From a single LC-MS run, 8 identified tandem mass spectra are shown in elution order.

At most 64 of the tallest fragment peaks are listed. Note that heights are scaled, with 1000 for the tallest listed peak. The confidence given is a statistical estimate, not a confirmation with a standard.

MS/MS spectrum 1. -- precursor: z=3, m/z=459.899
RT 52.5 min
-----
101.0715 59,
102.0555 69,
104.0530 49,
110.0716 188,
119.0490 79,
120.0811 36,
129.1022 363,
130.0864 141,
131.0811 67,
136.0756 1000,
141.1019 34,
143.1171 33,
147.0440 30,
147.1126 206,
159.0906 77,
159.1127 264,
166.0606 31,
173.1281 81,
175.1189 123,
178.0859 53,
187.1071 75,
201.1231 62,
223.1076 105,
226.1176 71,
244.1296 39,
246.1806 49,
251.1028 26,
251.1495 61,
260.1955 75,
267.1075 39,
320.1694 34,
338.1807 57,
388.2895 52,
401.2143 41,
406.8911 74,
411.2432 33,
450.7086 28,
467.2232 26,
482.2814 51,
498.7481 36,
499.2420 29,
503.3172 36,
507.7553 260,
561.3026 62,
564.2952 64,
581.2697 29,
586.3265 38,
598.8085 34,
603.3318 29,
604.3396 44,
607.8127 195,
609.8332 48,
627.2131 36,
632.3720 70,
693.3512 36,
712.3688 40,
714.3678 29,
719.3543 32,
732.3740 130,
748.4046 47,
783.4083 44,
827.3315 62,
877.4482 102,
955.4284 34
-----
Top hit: YSLHENMDKIK - very strong
Bond coverage: 9 of 10
What each peak is:
147.1126 → y1
260.1955 → y2
388.2895 → y3
503.3172 → y4
748.4046 → y6
877.4482 → y7
507.7553 → y8++
564.2952 → y9++
607.8127 → y10++
251.1028 → b2
129.1022 → y1-H2O
130.0864 → y1-NH3
498.7481 → y8-H2O++
499.2420 → y8-NH3++
598.8085 → y10-H2O++
223.1076 → a2
173.1281 → int SL-CO
201.1231 → int SL
244.1296 → int DK
251.1495 → int LH
267.1075 → int HE
320.1694 → int SLH-H2O
338.1807 → int SLH
467.2232 → int SLHE
102.0555 → immonium E
104.0530 → immonium M
110.0716 → immonium H
136.0756 → immonium Y

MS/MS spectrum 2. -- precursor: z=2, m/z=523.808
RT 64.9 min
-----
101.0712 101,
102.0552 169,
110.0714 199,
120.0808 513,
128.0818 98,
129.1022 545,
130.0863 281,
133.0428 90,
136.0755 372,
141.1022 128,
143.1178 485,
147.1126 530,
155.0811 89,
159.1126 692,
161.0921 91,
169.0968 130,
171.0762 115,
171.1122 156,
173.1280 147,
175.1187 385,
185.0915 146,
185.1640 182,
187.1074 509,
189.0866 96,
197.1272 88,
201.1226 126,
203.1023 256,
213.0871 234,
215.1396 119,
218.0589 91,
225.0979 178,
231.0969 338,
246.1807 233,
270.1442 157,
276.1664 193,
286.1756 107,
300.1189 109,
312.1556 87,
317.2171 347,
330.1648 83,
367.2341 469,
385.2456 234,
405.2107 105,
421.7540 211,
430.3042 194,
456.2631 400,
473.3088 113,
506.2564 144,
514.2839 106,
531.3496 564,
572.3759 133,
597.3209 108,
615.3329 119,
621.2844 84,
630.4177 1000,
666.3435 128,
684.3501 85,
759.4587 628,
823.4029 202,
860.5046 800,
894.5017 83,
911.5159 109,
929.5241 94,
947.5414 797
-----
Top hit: VSTEVTLAVK - very strong
Bond coverage: 9 of 9
What each peak is:
147.1126 → y1
246.1807 → y2
317.2171 → y3
430.3042 → y4
531.3496 → y5
630.4177 → y6
759.4587 → y7
860.5046 → y8
947.5414 → y9
187.1074 → b2
129.1022 → y1-H2O
130.0863 → y1-NH3
421.7540 → y8-H2O++
929.5241 → y9-H2O
169.0968 → b2-H2O
270.1442 → b3-H2O
159.1126 → a2
143.1178 → int AV-CO
161.0921 → int ST-CO
171.0762 → int ST-H2O
171.1122 → int AV
173.1280 → int VT-CO
189.0866 → int ST
197.1272 → int TL-H2O
201.1226 → int VT
203.1023 → int TE-CO
213.0871 → int TE-H2O
215.1396 → int TL
231.0969 → int TE
286.1756 → int TLA
312.1556 → int TEV-H2O
330.1648 → int TEV
385.2456 → int VTLA
102.0552 → immonium E

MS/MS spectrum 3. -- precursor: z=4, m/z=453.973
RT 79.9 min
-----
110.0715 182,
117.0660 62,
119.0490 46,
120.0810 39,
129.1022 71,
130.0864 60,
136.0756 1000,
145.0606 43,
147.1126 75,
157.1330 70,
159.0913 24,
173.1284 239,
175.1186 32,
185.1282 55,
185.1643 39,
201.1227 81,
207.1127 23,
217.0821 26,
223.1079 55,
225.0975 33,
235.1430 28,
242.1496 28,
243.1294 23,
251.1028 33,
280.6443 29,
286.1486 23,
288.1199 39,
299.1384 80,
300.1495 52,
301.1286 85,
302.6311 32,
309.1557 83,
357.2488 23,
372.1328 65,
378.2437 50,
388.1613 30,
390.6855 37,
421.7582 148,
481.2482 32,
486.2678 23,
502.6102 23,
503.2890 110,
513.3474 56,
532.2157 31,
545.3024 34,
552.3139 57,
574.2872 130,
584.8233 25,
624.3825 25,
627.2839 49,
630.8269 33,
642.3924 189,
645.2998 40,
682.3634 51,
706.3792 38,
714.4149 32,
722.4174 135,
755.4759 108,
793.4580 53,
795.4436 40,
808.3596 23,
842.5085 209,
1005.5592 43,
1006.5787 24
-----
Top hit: HSM(+15.99)PYTDAVLHEIQR - strong
Bond coverage: 6 of 14
What each peak is:
175.1186 → y1
545.3024 → y4
682.3634 → y5
795.4436 → y6
481.2482 → y12+++
225.0975 → b2
372.1328 → b3
286.1486 → y2-NH3
288.1199 → int TDA
110.0715 → immonium H
136.0756 → immonium Y
Likely also present: GSYHSLYYSIERPLK (4+), giving b2 145.0606, y1 147.1126, y3 357.2488, y4 513.3474, b5 532.2157, y5 642.3924, b6 645.2998, y6 755.4759, b7 808.3596, y7 842.5085

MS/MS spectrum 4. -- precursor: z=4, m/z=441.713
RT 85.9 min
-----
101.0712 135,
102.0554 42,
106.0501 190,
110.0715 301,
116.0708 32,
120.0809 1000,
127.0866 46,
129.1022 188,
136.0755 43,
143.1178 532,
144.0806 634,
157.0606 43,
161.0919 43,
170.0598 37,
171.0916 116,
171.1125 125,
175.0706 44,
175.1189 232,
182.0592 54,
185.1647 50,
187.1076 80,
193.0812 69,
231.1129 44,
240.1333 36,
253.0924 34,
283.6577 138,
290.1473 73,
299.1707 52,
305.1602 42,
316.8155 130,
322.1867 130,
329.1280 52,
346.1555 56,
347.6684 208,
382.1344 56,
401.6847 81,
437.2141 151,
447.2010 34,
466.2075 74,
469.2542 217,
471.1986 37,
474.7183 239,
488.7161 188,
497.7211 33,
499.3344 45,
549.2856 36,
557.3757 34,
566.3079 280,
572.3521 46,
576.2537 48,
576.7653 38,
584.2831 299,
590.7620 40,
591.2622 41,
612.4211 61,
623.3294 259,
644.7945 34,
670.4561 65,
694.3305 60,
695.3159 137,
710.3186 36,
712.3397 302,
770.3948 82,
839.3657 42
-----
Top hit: EKAFHDEHFGPFFR - very strong
Bond coverage: 7 of 13
What each peak is:
175.1189 → y1
322.1867 → y2
469.2542 → y3
566.3079 → y4
283.6577 → y4++
623.3294 → y5
770.3948 → y6
644.7945 → y10++
497.7211 → b8++
305.1602 → y2-NH3
549.2856 → y4-NH3
240.1333 → b2-H2O
710.3186 → b6-H2O
839.3657 → b7-H2O
488.7161 → b8-H2O++
590.7620 → b10-H2O++
102.0554 → a1
437.2141 → parent-H2O++++
253.0924 → int HD
382.1344 → int HDE
471.1986 → int AFHD
110.0715 → immonium H
120.0809 → immonium F
591.2622 → b10-H2O++ 13C

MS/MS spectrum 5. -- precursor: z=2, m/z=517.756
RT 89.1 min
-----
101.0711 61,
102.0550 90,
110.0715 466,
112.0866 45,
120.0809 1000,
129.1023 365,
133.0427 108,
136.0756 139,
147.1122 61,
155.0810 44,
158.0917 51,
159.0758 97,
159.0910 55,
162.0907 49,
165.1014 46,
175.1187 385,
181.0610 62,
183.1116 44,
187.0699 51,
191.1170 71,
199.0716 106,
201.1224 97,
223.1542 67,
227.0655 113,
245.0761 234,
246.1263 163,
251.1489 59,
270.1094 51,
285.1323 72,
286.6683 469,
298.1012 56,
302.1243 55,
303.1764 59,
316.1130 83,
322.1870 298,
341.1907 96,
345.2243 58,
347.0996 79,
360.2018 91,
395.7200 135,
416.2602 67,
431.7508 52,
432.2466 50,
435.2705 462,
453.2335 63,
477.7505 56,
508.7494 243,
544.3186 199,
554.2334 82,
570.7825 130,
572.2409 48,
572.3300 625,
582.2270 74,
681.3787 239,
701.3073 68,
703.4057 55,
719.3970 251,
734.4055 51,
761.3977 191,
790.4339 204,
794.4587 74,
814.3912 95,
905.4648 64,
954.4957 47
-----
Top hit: EDAFHIFR - very strong
Bond coverage: 7 of 7
What each peak is:
175.1187 → y1
322.1870 → y2
435.2705 → y3
572.3300 → y4
286.6683 → y4++
719.3970 → y5
360.2018 → y5++
790.4339 → y6
395.7200 → y6++
905.4648 → y7
453.2335 → y7++
245.0761 → b2
316.1130 → b3
158.0917 → y1-NH3
227.0655 → b2-H2O
298.1012 → b3-H2O
582.2270 → b5-H2O
102.0550 → a1
508.7494 → parent-H2O++
159.0758 → int DA-CO
187.0699 → int DA
223.1542 → int HI-CO
251.1489 → int HI
285.1323 → int FH
110.0715 → immonium H
112.0866 → immonium R-NH3
120.0809 → immonium F

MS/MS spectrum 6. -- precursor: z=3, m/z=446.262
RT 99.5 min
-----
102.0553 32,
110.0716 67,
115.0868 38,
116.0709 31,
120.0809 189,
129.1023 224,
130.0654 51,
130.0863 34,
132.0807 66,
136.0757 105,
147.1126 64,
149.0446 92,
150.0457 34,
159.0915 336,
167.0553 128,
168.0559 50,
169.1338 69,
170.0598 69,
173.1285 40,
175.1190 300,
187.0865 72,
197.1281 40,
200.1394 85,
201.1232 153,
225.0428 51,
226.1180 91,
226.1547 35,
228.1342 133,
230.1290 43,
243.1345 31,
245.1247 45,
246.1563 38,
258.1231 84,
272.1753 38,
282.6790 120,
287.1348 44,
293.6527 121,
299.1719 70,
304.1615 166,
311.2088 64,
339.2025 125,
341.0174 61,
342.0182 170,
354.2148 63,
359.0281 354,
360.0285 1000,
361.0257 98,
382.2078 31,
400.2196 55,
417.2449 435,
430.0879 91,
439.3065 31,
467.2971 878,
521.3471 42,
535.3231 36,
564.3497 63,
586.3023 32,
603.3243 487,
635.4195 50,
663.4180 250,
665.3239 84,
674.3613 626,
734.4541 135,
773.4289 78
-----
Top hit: KPGALPVAWLER - very strong
Bond coverage: 9 of 11
What each peak is:
175.1190 → y1
304.1615 → y2
417.2449 → y3
603.3243 → y4
674.3613 → y5
773.4289 → y6
226.1547 → b2
354.2148 → b4
467.2971 → b5
564.3497 → b6
282.6790 → b6++
663.4180 → b7
734.4541 → b8
287.1348 → y2-NH3
400.2196 → y3-NH3
586.3023 → y4-NH3
293.6527 → y4-NH3++
635.4195 → a7
169.1338 → int PV-CO
197.1281 → int PV
226.1180 → int PGA
230.1290 → int AW-CO
243.1345 → int LE
258.1231 → int AW
339.2025 → int PGAL
535.3231 → int PGALPV
102.0553 → immonium E
159.0915 → immonium W

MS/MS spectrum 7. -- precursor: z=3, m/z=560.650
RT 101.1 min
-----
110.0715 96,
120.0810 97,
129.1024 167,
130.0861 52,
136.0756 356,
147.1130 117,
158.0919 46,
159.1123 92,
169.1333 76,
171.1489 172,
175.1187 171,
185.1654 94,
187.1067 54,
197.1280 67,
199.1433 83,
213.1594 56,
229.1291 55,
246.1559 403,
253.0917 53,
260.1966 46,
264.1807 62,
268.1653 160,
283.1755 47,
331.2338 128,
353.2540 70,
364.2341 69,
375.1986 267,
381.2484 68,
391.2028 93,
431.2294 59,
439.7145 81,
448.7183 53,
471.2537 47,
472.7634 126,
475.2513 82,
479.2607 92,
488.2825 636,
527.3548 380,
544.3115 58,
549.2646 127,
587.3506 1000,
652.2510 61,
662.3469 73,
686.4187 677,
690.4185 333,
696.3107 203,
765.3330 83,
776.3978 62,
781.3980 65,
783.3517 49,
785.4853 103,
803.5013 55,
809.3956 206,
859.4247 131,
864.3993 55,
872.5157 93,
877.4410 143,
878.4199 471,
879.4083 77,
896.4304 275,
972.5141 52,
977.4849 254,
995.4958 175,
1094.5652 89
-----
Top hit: KGSFEIGGTIYPVAIK - very strong
Bond coverage: 9 of 15
What each peak is:
147.1130 → y1
260.1966 → y2
331.2338 → y3
527.3548 → y5
264.1807 → y5++
690.4185 → y6
803.5013 → y7
549.2646 → b5
662.3469 → b6
776.3978 → b8
877.4410 → b9
129.1024 → y1-H2O
130.0861 → y1-NH3
859.4247 → b9-H2O
972.5141 → b10-H2O
268.1653 → int PVA
381.2484 → int PVAI
431.2294 → int YPVA
475.2513 → int TIYP
120.0810 → immonium F
136.0756 → immonium Y

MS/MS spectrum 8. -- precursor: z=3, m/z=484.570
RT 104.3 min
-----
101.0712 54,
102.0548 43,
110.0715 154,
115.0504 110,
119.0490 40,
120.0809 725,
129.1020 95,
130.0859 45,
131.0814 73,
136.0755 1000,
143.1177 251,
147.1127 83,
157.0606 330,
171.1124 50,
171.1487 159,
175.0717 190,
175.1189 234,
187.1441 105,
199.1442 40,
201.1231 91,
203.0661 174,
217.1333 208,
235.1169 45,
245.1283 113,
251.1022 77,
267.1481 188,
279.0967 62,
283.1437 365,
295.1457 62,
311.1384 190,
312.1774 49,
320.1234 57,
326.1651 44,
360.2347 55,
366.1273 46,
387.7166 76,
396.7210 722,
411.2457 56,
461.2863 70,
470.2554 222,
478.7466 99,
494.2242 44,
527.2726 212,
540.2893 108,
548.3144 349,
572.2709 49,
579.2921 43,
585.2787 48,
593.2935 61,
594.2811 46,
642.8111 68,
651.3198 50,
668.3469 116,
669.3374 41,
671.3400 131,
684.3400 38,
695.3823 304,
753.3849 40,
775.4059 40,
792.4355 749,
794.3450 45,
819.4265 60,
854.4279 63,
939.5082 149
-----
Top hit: SDYFFPFSTGKR - very strong
Bond coverage: 9 of 11
What each peak is:
175.1189 → y1
360.2347 → y3
461.2863 → y4
548.3144 → y5
695.3823 → y6
792.4355 → y7
396.7210 → y7++
939.5082 → y8
470.2554 → y8++
203.0661 → b2
366.1273 → b3
775.4059 → y7-NH3
387.7166 → y7-H2O++
175.0717 → a2
217.1333 → int FP-CO
245.1283 → int FP
251.1022 → int DY-CO
267.1481 → int FF-CO
279.0967 → int DY
283.1437 → int YF-CO
295.1457 → int FF
311.1384 → int YF
120.0809 → immonium F
136.0755 → immonium Y
Likely also present: VVDFAHHLEHVTPPLAQETLQEVHR (6+), giving b2 199.1442, y2 312.1774, y3 411.2457, y4 540.2893, y5 668.3469, b6 669.3374

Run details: Sample organism: Mus musculus. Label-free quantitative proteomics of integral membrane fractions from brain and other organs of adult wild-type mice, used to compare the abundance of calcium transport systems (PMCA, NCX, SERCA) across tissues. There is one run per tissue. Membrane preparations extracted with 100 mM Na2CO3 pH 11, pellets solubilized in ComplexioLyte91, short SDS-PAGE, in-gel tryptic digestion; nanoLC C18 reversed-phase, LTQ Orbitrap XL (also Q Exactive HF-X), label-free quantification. Enzymatic digestion was performed using trypsin.